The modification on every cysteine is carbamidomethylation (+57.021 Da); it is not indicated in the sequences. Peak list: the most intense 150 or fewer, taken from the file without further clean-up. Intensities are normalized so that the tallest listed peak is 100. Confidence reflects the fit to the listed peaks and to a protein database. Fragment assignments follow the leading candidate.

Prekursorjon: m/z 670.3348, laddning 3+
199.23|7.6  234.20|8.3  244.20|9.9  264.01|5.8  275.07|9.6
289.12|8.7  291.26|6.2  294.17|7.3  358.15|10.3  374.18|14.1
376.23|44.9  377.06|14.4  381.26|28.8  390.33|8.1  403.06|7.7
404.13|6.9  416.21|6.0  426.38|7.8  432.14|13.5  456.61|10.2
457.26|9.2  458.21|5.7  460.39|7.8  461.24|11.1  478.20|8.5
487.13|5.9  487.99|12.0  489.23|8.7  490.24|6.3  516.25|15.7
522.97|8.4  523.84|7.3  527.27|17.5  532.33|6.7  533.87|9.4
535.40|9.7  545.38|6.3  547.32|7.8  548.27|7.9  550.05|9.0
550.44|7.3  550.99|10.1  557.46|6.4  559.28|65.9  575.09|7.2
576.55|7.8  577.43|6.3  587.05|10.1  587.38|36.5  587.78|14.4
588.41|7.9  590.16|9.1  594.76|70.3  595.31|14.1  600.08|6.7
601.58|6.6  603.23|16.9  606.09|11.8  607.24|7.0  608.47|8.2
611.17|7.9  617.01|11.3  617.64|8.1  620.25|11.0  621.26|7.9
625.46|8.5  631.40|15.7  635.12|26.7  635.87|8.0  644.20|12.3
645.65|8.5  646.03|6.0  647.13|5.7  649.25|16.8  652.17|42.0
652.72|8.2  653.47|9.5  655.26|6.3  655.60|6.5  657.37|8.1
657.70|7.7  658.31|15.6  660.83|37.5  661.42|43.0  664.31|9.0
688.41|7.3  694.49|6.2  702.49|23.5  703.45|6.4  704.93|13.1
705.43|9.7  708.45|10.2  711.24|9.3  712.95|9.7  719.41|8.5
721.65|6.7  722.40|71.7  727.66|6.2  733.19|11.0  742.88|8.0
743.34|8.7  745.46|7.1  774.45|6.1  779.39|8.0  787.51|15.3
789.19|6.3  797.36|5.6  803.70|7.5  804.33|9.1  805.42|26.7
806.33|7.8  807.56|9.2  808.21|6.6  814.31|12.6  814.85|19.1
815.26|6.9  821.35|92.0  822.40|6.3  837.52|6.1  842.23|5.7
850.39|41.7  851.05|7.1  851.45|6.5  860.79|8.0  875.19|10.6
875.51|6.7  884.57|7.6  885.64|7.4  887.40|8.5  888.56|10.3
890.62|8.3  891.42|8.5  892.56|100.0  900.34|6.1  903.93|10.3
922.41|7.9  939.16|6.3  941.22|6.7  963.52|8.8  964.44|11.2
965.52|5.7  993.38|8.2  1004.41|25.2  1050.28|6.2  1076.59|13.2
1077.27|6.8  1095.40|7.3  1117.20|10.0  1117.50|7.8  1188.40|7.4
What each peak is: y8+ = 892.56, y7+ = 821.35, y6+ = 722.40, b11++ = 594.76, b10++ = 559.28, y3+ = 381.26, b9+ = 1004.41, b15++ = 814.85, b3+ = 374.18, b4+ = 461.24, y16++ = 875.19, b16++ = 888.56, y2+ = 234.20, y5+ = 608.47, b10+ = 1117.50, y7+ isotope = 822.40
Best match: M[Oxidation]LLSDEGQNLAVNNLFSK
Assignment confidence: 99%
PTMs: oxidation on M1 | Elemental formula: C86H141N23O30S | Explained intensity: 28% | Bonds covered: 10 of 17 | Taxon: Prymnesium parvum | Order taken from the database: M1-L2, D5-N9, N14-L15, S17-K18

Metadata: The sample analysed here came from Prymnesium parvum. Conditions of this sample: strain: 12B1; material: lyophilized cell pellet; extract: tryptic peptides (urea/SDS lysate). The protease here was trypsin. Acquisition: CID on Orbitrap Fusion. The fragment scans are low resolution (about ±0.5 m/z).